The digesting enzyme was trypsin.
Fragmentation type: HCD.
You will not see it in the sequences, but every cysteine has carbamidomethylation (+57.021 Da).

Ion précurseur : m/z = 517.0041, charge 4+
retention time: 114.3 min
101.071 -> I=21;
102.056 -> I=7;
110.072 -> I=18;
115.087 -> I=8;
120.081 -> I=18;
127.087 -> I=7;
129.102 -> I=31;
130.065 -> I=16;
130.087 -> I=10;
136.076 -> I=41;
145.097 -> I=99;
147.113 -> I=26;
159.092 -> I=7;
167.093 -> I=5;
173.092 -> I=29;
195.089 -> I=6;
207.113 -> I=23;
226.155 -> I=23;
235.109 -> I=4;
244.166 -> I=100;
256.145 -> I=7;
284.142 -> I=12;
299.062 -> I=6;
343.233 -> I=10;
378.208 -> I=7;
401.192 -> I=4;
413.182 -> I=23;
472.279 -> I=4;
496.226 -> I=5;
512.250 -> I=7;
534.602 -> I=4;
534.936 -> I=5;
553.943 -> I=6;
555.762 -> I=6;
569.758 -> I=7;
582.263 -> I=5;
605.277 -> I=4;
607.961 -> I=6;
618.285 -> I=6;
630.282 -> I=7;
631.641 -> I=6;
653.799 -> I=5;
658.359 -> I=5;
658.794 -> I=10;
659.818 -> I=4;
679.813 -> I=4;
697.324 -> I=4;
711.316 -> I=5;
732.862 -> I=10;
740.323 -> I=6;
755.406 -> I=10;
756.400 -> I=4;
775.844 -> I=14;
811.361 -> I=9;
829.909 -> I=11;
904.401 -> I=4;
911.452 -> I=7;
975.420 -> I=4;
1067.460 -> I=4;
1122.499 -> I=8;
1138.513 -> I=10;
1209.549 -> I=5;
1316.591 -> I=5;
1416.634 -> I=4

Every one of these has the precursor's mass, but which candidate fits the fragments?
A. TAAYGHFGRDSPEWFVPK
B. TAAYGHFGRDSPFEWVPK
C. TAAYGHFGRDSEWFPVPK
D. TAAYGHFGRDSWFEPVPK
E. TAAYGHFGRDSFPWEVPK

E, sequence TAAYGHFGRDSFPWEVPK.

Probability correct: 0.99
Labelled peaks:
ion	m/z
y1	147.113
y2	244.166
y3	343.233
y4	472.279
y5	658.359
y6	755.406
y6 2+	378.208
y12 2+	732.862
y13 3+	534.602
y14 2+	829.909
y15 2+	911.452
y16 3+	631.641
b2	173.092
b11 2+	582.263
y1-H2O	129.102
y1-NH3	130.087
y2-H2O	226.155
a2	145.097
internal GH-CO	167.093
internal GH	195.089
internal AY-CO	207.113
internal AY	235.109
internal PW-CO	256.145
internal PW	284.142
internal PWE	413.182
internal PWEV	512.250
Imm-E	102.056
Imm-H	110.072
Imm-F	120.081
Imm-Y	136.076
Imm-W	159.092
y13 3+ isotope	534.936